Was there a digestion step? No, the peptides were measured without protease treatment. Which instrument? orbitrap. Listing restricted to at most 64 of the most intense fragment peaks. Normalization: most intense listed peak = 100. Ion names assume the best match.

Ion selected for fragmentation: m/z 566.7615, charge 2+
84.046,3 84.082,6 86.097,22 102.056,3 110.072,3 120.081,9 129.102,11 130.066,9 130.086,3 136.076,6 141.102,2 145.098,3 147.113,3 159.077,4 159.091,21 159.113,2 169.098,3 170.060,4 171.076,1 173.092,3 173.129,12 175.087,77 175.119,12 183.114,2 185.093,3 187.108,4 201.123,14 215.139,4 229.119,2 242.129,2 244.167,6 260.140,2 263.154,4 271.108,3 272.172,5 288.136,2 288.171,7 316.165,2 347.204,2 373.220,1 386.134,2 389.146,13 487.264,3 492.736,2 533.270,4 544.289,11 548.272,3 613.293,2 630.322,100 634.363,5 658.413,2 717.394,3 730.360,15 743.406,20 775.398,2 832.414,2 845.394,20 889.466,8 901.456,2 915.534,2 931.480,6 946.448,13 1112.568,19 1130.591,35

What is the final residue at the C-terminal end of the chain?
Residue: arginine (R).

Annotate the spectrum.
175.119 -> y1 +R, 272.172 -> y2 +P, 373.220 -> y3 +T, 487.264 -> y4 +N, 544.289 -> y5 +G, 730.360 -> y6 +W, 845.394 -> y7 +D, 946.448 -> y8 +T, 288.136 -> b2 +WT, 260.140 -> a2, 159.091 -> imm W

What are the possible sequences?
WTDWGNTPR (99%)

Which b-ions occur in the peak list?
b2.

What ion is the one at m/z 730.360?
The peak at m/z 730.360 belongs to y6, i.e. the last 6 residues (WGNTPR), charge 1+.